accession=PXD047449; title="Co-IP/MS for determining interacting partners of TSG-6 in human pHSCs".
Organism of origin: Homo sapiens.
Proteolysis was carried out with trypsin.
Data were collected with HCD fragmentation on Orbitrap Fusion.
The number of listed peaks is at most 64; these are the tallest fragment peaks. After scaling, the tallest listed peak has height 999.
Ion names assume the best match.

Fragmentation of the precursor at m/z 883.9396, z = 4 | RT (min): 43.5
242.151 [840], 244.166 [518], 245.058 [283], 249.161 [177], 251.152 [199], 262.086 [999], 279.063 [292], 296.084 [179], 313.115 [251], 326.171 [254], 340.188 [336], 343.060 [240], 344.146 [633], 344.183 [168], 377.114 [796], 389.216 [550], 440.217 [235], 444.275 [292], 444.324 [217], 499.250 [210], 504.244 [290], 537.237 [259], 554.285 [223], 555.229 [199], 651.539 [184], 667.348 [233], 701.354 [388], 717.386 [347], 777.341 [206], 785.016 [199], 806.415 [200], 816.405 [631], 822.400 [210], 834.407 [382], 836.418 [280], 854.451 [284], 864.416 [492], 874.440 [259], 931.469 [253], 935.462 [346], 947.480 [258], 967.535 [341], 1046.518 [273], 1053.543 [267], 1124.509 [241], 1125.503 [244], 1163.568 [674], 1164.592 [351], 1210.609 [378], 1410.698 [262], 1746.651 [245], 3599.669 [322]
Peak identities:
y3: 389.216
y4: 504.244
y6: 834.407
y7: 947.480
y9: 1163.568
y17^2+: 1046.518
b2: 262.086
b3: 377.114
y6-H2O: 816.405
b2-NH3: 245.058
b3-CH4SO: 313.115
internal DPL: 326.171
internal DPLN: 440.217
Best candidate: NM[+15.9949]DPLNDNIATLLHQSSDKFVSELW[+15.9949]KDVDR
P(correct): 0.40
Other possibilities: other (prob. 0.60)